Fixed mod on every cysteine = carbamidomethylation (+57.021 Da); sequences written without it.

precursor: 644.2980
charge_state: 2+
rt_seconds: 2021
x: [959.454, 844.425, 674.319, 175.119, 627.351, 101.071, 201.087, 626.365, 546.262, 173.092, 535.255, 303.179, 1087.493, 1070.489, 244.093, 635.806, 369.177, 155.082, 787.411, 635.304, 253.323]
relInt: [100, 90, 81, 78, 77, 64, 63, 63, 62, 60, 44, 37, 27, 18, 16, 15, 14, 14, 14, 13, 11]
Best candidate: AEQDGLQNEQR (0.99)
Calculated monoisotopic mass: 1286.5851 Da
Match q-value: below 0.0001
Protein: Chromosome partitioning protein ParA (PA4686, Q9HVA9)
Protein positions: 298-308
Neutral mass: 1286.581 Da
Peak annotations: 101.071 immonium Q; 173.092 a(2); 175.119 y(1); 201.087 b(2); 244.093 int. QD; 303.179 y(2); 535.255 y(9)-H2O^2+; 546.262 y(4); 635.304 precursor-H2O^2+; 635.806 precursor-H2O^2+ 13C; 674.319 y(5); 787.411 y(6); 844.425 y(7); 959.454 y(8); 1070.489 y(9)-NH3

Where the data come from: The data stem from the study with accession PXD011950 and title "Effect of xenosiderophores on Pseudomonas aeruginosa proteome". The sample originates from Pseudomonas aeruginosa PAO1. Recorded for this sample: strain: PAO1; material: cell lysate; medium: iron-starvation medium. Enzyme used for proteolysis: trypsin. The peptides were measured on Q Exactive.